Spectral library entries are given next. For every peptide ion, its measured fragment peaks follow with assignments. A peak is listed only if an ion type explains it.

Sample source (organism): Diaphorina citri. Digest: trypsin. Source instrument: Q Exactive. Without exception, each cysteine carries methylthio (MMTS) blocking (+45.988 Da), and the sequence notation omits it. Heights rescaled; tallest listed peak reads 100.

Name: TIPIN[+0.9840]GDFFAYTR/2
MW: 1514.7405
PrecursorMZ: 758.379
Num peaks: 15
120.081 19 imm. F
136.075 24 imm. Y
175.119 11 y1
183.149 95 IP-CO internal
187.144 49 a2
211.144 22 IP internal
215.139 17 b2
326.169 8 PIN[+0.9840] internal
422.207 6 y3-NH3
510.269 7 y4
651.311 19 y11 2+
804.404 21 y6
976.452 17 y8
1091.478 100 y9
1204.562 11 y10
Reliability: confident